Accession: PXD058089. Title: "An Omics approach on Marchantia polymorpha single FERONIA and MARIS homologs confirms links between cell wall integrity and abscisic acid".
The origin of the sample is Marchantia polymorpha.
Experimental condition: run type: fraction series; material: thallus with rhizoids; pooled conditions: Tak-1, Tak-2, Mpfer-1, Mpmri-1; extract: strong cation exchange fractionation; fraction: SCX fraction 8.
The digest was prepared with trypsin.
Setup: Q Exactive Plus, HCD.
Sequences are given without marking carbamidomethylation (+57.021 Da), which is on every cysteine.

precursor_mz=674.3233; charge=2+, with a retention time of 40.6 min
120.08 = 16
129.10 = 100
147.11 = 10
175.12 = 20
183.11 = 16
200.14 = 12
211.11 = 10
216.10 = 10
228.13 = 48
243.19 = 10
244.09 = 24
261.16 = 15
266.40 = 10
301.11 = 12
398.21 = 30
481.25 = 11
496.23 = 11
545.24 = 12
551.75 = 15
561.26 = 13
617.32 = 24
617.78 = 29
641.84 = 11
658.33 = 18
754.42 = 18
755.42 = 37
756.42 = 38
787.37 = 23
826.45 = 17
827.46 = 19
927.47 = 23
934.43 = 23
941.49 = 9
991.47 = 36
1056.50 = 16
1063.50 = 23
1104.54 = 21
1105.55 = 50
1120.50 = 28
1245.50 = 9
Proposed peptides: {"INEGFELM[+15.9949]HGGK": 0.99}
PTMs: oxidation on M8
Monoisotopic mass: 1346.6289 Da
Share of listed intensity explained: 58%
Neutral mass: 1346.632 Da
Order not shown by the fragments: none
Matched peaks:
120.08 = 16 <imm F>
129.10 = 100 <y1-H2O>
147.11 = 10 <y1>
175.12 = 20 <?>
183.11 = 16 <?>
200.14 = 12 <a2>
211.11 = 10 <b2-NH3>
216.10 = 10 <?>
228.13 = 48 <b2>
243.19 = 10 <?>
244.09 = 24 <?>
261.16 = 15 <y3>
266.40 = 10 <?>
301.11 = 12 <int(NEG)>
398.21 = 30 <y4>
481.25 = 11 <y5-CH4SO>
496.23 = 11 <y9²⁺>
545.24 = 12 <y5>
551.75 = 15 <y10-H2O²⁺>
561.26 = 13 <b5>
617.32 = 24 <?>
617.78 = 29 <y11²⁺>
641.84 = 11 <?>
658.33 = 18 <y6>
754.42 = 18 <?>
755.42 = 37 <?>
756.42 = 38 <?>
787.37 = 23 <y7>
826.45 = 17 <?>
827.46 = 19 <?>
927.47 = 23 <y9-CH4SO>
934.43 = 23 <y8>
941.49 = 9 <?>
991.47 = 36 <y9>
1056.50 = 16 <y10-CH4SO>
1063.50 = 23 <?>
1104.54 = 21 <?>
1105.55 = 50 <?>
1120.50 = 28 <y10>
1245.50 = 9 <?>